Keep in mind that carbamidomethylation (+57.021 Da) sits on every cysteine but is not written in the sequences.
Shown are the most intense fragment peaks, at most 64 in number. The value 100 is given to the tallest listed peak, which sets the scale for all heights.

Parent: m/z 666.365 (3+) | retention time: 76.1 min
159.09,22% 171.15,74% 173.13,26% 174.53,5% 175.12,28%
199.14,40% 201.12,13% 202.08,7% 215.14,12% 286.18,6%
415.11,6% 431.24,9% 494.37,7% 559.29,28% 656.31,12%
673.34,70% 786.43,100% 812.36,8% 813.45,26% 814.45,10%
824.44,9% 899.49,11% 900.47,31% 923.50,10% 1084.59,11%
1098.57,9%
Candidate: VVSLDKDGVNAILNQQQR (99%)
Modified residues: none | Intensity explained: 76% | Backbone bonds with an ion: 10 of 17 | Source protein: P-type sodium-transporting ATPase4 (THAPSDRAFT_204, B8BRF4) | Location: 514-531 | Observed mass: 1996.073 Da
Peak labels: 786.43 (y6); 171.15 (a2); 673.34 (y5); 199.14 (b2); 175.12 (y1); 559.29 (y4); 173.13 (internal SL-28); 201.12 (internal SL); 656.31 (y5-17); 1084.59 (y9); 899.49 (y7); 814.45 (b8); 431.24 (y3); 1098.57 (b11); 286.18 (b3)

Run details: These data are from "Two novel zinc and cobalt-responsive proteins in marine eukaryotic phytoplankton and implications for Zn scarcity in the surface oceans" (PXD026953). Proteins were proteolysed with trypsin. Acquired on Q Exactive.